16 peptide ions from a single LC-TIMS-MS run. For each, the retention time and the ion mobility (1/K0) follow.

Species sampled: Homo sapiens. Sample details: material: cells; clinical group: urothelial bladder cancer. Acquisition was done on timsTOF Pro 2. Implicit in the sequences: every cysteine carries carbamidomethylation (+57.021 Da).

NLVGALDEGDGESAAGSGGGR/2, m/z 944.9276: 21.9 min, 1/K0 1.083
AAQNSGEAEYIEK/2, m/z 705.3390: 11.5 min, 1/K0 0.935
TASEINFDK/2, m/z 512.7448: 15.1 min, 1/K0 0.803
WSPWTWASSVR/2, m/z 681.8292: 37.6 min, 1/K0 0.917
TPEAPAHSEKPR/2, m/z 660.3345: 5.6 min, 1/K0 0.934
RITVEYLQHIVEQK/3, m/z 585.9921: 29.3 min, 1/K0 0.850
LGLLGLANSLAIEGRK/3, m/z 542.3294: 36.3 min, 1/K0 0.823
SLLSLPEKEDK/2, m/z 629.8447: 20.5 min, 1/K0 0.943
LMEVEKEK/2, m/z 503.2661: 8.3 min, 1/K0 0.811
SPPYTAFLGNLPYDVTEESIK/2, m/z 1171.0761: 41.1 min, 1/K0 1.221
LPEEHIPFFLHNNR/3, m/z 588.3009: 28.8 min, 1/K0 0.838
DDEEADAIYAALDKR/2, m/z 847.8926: 31.1 min, 1/K0 1.101
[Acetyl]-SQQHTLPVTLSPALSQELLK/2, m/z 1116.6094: 38.0 min, 1/K0 1.236
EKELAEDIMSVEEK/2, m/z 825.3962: 25.8 min, 1/K0 1.015
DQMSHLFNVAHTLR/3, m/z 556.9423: 28.3 min, 1/K0 0.831
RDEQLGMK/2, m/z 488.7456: 7.5 min, 1/K0 0.796